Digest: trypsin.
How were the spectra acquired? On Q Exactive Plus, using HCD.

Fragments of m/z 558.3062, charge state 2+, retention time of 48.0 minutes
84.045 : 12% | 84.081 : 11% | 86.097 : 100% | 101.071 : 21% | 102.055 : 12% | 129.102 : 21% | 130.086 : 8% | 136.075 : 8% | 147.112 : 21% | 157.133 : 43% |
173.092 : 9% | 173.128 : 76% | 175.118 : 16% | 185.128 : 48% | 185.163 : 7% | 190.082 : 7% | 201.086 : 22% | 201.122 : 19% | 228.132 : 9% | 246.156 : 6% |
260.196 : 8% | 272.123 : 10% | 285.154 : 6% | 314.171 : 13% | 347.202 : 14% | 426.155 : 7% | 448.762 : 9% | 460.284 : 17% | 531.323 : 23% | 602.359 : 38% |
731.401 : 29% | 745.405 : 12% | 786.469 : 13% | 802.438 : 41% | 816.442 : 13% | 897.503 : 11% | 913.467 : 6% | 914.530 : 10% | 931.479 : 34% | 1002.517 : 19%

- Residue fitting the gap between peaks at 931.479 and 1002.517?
  Between the peaks lies a gap of 71.038, matching alanine (A), for which the residue mass is 71.037.

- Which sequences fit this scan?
  * IAEAEAALTAR - 99%

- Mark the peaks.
  175.118 is y1+ | 246.156 is y2+ | 347.202 is y3+ | 460.284 is y4+ | 531.323 is y5+ | 602.359 is y6+ | 731.401 is y7+ | 802.438 is y8+ | 931.479 is y9+ | 1002.517 is y10+ | 185.128 is b2+ | 314.171 is b3+ | 913.467 is y9-H2O+ | 157.133 is a2+ | 173.092 is TA internal | 201.086 is AE internal | 272.123 is AEA internal | 84.045 is immonium E-H2O | 86.097 is immonium L/I | 102.055 is immonium E

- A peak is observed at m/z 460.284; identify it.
  m/z 460.284 is labelled y4+, which refers to the last 4 residues (LTAR), charge 1+.

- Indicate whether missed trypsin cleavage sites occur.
  None.

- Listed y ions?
  y1, y2, y3, y4, y5, y6, y7, y8, y9 and y10.